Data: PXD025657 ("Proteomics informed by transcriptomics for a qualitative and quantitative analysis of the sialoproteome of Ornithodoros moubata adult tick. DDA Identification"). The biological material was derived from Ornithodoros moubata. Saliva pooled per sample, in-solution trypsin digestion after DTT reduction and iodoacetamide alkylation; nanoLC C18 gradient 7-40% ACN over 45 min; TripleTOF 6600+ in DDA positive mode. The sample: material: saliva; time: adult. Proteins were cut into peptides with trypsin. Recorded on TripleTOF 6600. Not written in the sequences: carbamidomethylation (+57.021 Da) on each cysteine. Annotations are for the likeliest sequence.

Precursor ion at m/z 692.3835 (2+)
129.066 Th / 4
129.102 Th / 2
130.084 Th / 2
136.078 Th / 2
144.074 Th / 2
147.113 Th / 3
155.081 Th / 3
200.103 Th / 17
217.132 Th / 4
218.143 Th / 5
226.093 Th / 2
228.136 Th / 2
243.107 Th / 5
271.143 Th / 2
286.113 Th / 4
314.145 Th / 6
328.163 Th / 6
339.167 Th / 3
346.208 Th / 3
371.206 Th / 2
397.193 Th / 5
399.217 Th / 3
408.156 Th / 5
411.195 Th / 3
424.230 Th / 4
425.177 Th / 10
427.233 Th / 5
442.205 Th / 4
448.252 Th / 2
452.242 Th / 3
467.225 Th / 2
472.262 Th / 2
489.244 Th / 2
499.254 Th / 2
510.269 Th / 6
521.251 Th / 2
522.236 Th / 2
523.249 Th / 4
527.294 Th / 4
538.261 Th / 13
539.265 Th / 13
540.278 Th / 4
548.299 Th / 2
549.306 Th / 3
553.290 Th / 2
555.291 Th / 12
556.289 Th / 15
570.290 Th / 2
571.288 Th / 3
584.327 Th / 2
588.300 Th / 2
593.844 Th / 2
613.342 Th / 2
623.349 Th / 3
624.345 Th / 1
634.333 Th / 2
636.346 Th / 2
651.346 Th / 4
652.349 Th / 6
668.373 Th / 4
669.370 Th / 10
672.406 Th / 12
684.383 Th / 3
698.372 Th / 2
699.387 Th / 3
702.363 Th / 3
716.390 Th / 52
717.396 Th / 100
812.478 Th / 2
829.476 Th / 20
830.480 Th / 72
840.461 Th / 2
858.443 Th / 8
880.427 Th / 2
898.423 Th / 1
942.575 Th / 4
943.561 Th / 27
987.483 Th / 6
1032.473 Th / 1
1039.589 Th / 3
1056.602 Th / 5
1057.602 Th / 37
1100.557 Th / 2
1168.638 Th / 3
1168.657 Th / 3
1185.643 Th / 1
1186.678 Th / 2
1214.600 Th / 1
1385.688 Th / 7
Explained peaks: b2 (129.066) | y1-H2O (129.102) | y1-NH3 (130.084) | y1 (147.113) | b3 (200.103) | internal AQN (314.145) | b4 (328.163) | y4 (346.208) | b5-NH3 (425.177) | internal AQNI (427.233) | b5 (442.205) | internal PATTGA (499.254) | a6 (527.294) | b6-NH3 (538.261) | y6 (548.299) | b6 (555.291) | y12-NH3²⁺ (584.327) | b7-NH3 (651.346) | b7 (668.373) | y8 (716.390) | y9 (829.476) | y11-NH3 (1039.589) | y11 (1056.602)
First choice: GAAQNIIPATTGAAK
Confidence in the match: 0.99
Not ruled out: -
Modified residues: none
Precursor error: +0.5 ppm
Cleavages seen: 9 of 14
Precursor neutral mass: 1382.752 Da
Order taken from the database: G1-A2, P8-A9, G12-A14